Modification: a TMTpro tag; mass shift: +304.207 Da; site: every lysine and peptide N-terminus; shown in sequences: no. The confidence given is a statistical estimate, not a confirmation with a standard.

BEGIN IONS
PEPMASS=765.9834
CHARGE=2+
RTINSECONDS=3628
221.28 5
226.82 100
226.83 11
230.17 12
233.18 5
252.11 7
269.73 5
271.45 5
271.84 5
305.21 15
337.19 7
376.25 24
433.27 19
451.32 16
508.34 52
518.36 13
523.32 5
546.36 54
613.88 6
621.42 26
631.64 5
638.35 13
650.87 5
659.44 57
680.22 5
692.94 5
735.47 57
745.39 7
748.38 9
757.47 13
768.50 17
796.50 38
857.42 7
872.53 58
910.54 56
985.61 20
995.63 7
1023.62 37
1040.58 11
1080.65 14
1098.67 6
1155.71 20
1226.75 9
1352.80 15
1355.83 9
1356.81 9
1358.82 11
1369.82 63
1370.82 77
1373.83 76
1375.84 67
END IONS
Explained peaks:
| m/z | ion |
|---|---|
| 252.11 | internal HN |
| 305.21 | tag ion |
| 376.25 | b1 |
| 433.27 | b2 |
| 451.32 | y1 |
| 508.34 | y2 |
| 518.36 | a3 |
| 546.36 | b3 |
| 621.42 | y3 |
| 659.44 | b4 |
| 735.47 | y4 |
| 757.47 | precursor-NH3 2+ |
| 768.50 | a5 |
| 796.50 | b5 |
| 872.53 | y5 |
| 910.54 | b6 |
| 985.61 | y6 |
| 995.63 | a7 |
| 1023.62 | b7 |
| 1080.65 | b8 |
| 1155.71 | y8 |
Leading candidate: AGLLHNIGK
How sure: 0.99
Mods: only the fixed ones
Elemental formula: C57[13C]14H121N15[15N]4O17
Precursor mass error: -1.1 ppm
From protein: Ribonuclease Y 1 (rny1, Q6MNQ3)
Organism: Bdellovibrio bacteriovorus
Neutral mass: 1529.952 Da
Residues whose order the peaks leave open: none

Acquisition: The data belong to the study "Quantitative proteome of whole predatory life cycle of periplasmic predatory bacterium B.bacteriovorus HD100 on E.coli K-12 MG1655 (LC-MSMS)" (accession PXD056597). The sample analysed here came from Bdellovibrio bacteriovorus HD100. Sample details: strain: HD100 and K-12 MG1655; material: cell pellet; genotype: wild type; medium: Ca/HEPES buffer. Enzymatic digestion was performed using trypsin. Which instrument? Orbitrap Fusion Lumos.